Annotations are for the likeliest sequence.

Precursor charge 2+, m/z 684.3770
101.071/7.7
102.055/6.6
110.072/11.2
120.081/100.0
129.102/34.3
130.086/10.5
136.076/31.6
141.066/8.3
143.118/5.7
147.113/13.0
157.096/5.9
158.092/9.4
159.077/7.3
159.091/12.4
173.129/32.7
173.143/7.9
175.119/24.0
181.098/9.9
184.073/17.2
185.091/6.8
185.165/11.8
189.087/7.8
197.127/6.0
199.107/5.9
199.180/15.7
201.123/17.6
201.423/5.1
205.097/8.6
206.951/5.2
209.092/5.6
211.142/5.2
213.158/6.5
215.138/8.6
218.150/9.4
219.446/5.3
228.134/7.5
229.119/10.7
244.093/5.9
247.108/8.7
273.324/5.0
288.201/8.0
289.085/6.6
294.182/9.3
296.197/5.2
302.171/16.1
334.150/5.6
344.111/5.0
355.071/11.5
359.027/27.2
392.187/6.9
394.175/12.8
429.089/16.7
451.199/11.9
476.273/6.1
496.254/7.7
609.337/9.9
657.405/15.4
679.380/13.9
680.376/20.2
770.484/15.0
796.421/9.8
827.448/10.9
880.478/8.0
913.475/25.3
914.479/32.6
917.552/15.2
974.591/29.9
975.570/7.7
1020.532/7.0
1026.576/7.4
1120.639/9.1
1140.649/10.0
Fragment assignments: 120.081 -> imm F, 974.591 -> y8, 175.119 -> y1, 657.405 -> y5, 917.552 -> y7, 770.484 -> y6, 394.175 -> b3, 451.199 -> b4, 158.092 -> y1-NH3, 247.108 -> b2, 288.201 -> y2, 101.071 -> imm Q
Rank 1: [Formyl]-FAFGFLQQLLR - 85%
Modifications: formylation on the N-terminus; Chemical formula: C67H98N16O15; Calculated monoisotopic mass: 1366.7398 Da; Intensity explained: 28%; From protein: Ryanodine receptor 1 (Ryr1, E9PZQ0); Protein positions: 2956-2966; Organism: Mus musculus; Observed mass: 1366.739 Da

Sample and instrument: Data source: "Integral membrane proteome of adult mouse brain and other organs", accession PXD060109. Sampled organism(s): Mus musculus. Recorded for this sample: genotype: wild type; material: skeletal muscle; extract: integral membrane fraction (carbonate-extracted); time: adult. The proteins had been digested by trypsin.